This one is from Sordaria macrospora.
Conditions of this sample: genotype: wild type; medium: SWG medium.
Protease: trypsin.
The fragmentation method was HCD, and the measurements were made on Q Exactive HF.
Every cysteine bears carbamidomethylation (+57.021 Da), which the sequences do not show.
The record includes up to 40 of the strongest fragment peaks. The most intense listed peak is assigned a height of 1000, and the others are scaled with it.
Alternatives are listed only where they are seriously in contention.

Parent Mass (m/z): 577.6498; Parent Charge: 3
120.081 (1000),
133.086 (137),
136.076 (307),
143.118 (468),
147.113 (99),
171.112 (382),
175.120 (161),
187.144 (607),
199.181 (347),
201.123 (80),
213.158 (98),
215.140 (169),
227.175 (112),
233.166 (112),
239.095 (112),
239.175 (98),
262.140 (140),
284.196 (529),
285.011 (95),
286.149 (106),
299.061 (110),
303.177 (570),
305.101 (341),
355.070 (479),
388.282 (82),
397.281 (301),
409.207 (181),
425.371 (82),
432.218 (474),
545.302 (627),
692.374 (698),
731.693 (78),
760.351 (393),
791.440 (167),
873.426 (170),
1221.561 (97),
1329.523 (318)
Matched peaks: 175.120 [y1+]; 303.177 [y2+]; 432.218 [y3+]; 545.302 [y4+]; 692.374 [y5+]; 791.440 [y6+]; 1221.561 [y10+]; 171.112 [b2+]; 284.196 [b3+]; 397.281 [b4+]; 286.149 [y2-NH3+]; 143.118 [a2+]; 199.181 [LL-CO internal]; 213.158 [VL internal]; 227.175 [LL internal]; 120.081 [Imm-F]
Shortlist:
  AVLLIDEADVFLEQR (prob. 99%)
Modified residues: none
Chemical formula: C78H127N19O25
Mass error: +1.5 ppm
Backbone bonds with an ion: 10 of 14
Source protein: AAA+ ATPase domain-containing protein (SMACR_09086, A0A8S8ZFV6)
Location: 621-635
Protein's organism: Sordaria macrospora
Neutral mass: 1729.928 Da
Order not shown by the fragments: A1-V2, D6-D9